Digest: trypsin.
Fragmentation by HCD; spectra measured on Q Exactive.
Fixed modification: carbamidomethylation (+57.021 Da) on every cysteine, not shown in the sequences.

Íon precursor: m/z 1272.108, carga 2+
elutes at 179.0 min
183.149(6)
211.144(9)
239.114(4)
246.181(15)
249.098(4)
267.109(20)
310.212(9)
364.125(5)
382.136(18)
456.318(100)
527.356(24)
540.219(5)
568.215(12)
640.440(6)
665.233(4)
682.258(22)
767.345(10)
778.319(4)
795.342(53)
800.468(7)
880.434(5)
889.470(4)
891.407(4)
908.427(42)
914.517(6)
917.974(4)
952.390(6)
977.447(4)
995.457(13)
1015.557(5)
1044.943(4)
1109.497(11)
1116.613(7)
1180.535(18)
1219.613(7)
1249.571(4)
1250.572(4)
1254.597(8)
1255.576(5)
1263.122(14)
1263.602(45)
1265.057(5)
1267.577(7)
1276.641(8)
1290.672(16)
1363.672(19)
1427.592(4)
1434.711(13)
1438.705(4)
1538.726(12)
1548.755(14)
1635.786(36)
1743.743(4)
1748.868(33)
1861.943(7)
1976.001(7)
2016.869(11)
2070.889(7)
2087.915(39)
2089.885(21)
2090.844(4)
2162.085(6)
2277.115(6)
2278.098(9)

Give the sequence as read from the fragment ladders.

Precursor: m/z 1272.108; charge: 2+; neutral mass: 2542.201 Da.

With water plus a proton (19.018) as the starting point, the y ladder from the C-terminus reads:
y2 246.181: +227.163 = a gap that may be K + V (this step gives no order)
y4 456.318: +210.137 = a gap that may be L/I + P (this step gives no order)
y5 527.356: +71.038 = A
y6 640.440: +113.084 = L/I
y7 800.468: +160.028 = C(+57.02)
y8 914.517: +114.049 = N
y9 1015.557: +101.040 = T
y10 1116.613: +101.056 = T
y11 1276.641: +160.028 = C(+57.02)
y12 1363.672: +87.031 = S
y13 1434.711: +71.039 = A
y14 1548.755: +114.044 = N
y15 1635.786: +87.031 = S
y16 1748.868: +113.082 = L/I
y17 1861.943: +113.075 = L/I
y18 1976.001: +114.058 = N
y19 2162.085: +186.084 = W
y20 2277.115: +115.030 = D
Last y ion to whole peptide (MH+): 266.09 = a gap that may be E + H (this step gives no order)

b ladder, read from the N-terminal end, beginning with a proton (1.007):
b2 267.109: +266.102 = a gap that may be E + H (this step gives no order)
b3 382.136: +115.027 = D
b4 568.215: +186.079 = W
b5 682.258: +114.043 = N
b6 795.342: +113.084 = L/I
b7 908.427: +113.085 = L/I
b8 995.457: +87.030 = S
b9 1109.497: +114.040 = N
b10 1180.535: +71.038 = A
b11 1267.577: +87.042 = S
b12 1427.592: +160.015 = C(+57.02)
b(n) 1743.743: +316.151 = a gap that may be C(+57.02) + R (this step gives no order)
b(n) 2016.869: +273.126 = a gap that may be C(+57.02) + L/I, or S + W (this step gives no order)

What the steps support is (266.102 Da)DWNLLSNASCTTNCLA(210.137 Da)(227.163 Da); they leave the rest open. Mass does not tell L from I, so L stands for either.

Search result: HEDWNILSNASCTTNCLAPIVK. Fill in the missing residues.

266.102 = HE (calculated 266.102)
210.137 = PI (calculated 210.137)
227.163 = VK (calculated 227.163)
The peptide's calculated mass is 2542.194 Da.

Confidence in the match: 0.99
Ions assigned:
y2	246.18
y4	456.32
y5	527.36
y6	640.44
y7	800.47
y8	914.52
y9	1015.56
y10	1116.61
y11	1276.64
y12	1363.67
y13	1434.71
y14	1548.76
y15	1635.79
y16	1748.87
y17	1861.94
y18	1976.00
y19	2162.09
y20	2277.12
b2	267.11
b3	382.14
b4	568.22
b5	682.26
b6	795.34
b7	908.43
b8	995.46
b9	1109.50
b10	1180.54
b11	1267.58
b12	1427.59
b15	1743.74
b16^2	952.39
b17	2016.87
b2-18	249.10
b3-18	364.13
b5-17	665.23
b6-17	778.32
b7-17	891.41
b8-18	977.45
b11-18	1249.57
a2	239.11
a4	540.22
a6	767.35
a7	880.43
precursor-17^2	1263.60
int PI-28	183.15
int PI	211.14
int PIV	310.21
b11-18 isotope	1250.57